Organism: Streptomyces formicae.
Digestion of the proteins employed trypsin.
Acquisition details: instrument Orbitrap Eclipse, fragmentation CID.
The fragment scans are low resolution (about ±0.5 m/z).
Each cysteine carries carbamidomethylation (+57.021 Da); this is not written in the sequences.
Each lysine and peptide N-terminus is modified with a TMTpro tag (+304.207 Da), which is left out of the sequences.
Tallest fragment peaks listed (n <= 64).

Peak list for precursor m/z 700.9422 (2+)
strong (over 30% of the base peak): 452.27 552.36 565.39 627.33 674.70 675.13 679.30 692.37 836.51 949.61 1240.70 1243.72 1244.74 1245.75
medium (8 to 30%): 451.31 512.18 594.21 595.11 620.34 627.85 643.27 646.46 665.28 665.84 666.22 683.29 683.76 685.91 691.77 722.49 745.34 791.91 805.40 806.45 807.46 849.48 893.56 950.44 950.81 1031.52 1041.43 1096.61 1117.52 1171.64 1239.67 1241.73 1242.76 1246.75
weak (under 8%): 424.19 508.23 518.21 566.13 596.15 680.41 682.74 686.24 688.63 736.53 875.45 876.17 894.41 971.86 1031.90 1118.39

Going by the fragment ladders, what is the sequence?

Precursor neutral mass is 1399.870 Da (m/z 700.9422, charge state 2+).

y series, C-terminal residue first, counted from water plus a proton (19.018):
y1 451.31: +432.29 = K(+304.21)
y2 552.36: +101.05 = T
y4 722.49: +170.13 = perhaps A + V, or G + L/I (order unknown)
y5 836.51: +114.02 = N
y6 949.61: +113.10 = L/I
Remaining mass between the last y ion and MH+: 451.27 = F with the terminal +304.21

b series | from N-terminus | start H+ (1.007):
b1 452.27: +451.26 = F with the terminal +304.21
b2 565.39: +113.12 = L/I
b3 679.30: +113.91 = N
b4 736.53: +57.23 = G
b5 849.48: +112.95 = L/I
Remainder from the last b ion to MH+ minus water: 533.39 = perhaps K(+304.21) + T (order unknown)

The match is the peptide FINGLTK. Its calculated mass is 1399.868 Da. Telling L from I takes more than these masses.

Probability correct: 99%
Peak assignments: 424.19 -> a1, 451.31 -> y1, 452.27 -> b1, 552.36 -> y2, 565.39 -> b2, 679.30 -> b3, 680.41 -> b3 M+1, 692.37 -> parent-H2O^2, 722.49 -> y4, 736.53 -> b4, 836.51 -> y5, 849.48 -> b5, 949.61 -> y6, 950.44 -> y6 M+1